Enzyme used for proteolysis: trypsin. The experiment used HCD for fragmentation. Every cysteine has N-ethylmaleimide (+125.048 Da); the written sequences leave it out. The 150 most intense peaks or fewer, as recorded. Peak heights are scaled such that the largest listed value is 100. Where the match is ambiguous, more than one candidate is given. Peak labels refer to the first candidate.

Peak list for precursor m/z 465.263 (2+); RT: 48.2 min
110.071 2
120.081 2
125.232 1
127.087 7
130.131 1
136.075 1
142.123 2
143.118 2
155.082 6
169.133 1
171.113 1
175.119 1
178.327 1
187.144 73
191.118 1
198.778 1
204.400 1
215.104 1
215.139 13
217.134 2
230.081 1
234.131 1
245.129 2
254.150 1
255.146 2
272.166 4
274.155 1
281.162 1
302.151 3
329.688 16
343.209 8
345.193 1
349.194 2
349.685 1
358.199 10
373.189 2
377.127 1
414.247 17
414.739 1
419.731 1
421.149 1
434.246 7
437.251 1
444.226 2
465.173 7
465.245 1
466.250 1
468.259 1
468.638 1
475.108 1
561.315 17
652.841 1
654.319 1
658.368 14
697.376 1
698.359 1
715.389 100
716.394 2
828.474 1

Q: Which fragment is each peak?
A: 175.119 [y1 +R], 343.209 [y3 +AP], 414.247 [y4 +A], 561.315 [y5 +F], 281.162 [y5^2], 329.688 [y6^2 +P], 715.389 [y7 +G], 358.199 [y7^2], 828.474 [y8 +I], 414.739 [y8^2], 215.139 [b2 +TI], 255.146 [y2-NH3], 698.359 [y7-NH3], 349.685 [y7-NH3^2], 254.150 [b3-H2O], 187.144 [a2], 127.087 [internal-GP-CO], 143.118 [internal-IG-CO], 155.082 [internal-GP], 171.113 [internal-IG], 217.134 [internal-PF-CO], 245.129 [internal-PF], 302.151 [internal-GPF], 373.189 [internal-GPFA], 120.081 [immonium F], 716.394 [y7+i]

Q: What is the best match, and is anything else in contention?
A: TIGPFAAPR, probability 0.99

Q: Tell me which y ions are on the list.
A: y1, y3, y4, y5, y6, y7 and y8.

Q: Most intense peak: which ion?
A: mz=715.389; ion=y7; description=the last 7 residues (GPFAAPR), charge 1+

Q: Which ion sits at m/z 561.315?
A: Ion: y5. m/z: 561.315. Corresponds to the last 5 residues (FAAPR), charge 1+.

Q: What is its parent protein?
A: Acetyl-coenzyme A synthetase (AAT19DRAFT_14597, A0A2T0A8A9, Rhodotorula toruloides), residues 598 to 606; the same sequence is also encoded elsewhere (other genes: 2).